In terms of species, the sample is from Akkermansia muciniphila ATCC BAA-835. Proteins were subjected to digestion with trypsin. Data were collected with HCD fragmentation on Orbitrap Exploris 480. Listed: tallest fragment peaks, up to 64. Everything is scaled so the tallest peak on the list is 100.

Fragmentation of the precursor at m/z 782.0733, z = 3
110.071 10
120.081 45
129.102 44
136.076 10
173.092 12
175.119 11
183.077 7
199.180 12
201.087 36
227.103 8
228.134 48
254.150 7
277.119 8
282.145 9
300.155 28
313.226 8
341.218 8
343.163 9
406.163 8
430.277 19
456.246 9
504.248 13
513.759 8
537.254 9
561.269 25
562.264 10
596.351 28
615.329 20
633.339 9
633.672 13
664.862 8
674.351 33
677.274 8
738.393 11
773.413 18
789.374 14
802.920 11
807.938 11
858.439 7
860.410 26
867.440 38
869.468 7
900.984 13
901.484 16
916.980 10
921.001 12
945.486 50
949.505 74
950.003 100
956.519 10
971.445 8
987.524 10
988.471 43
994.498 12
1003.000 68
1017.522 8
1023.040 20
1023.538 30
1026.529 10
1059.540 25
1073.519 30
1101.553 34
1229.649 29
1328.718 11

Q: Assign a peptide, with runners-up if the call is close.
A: EAVFPWGRFPGIDVVLGPEMK (fairly confident)

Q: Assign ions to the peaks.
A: 120.081 = imm(F), 129.102 = y1-18, 173.092 = a2, 183.077 = b2-18, 201.087 = b2, 282.145 = b3-18, 300.155 = b3, 504.248 = y4, 561.269 = y5, 674.351 = y6, 773.413 = y7, 807.938 = y15^2, 900.984 = y16^2, 901.484 = y16^2+i, 921.001 = b17^2, 949.505 = y17^2, 950.003 = y17^2+i, 987.524 = y9, 1023.040 = y18^2, 1023.538 = y18^2+i, 1073.519 = b9-17
Apparently also in the isolation window: GGLLDGVEEFVKIQADEDGVVR/3 at m/z 782.40, with 175.119 = y1, 228.134 = b3, 341.218 = b4, 430.277 = y4, 456.246 = b5, 789.374 = y7, 860.410 = y8, 988.471 = y9, 1101.553 = y10, 1229.649 = y11, 1328.718 = y12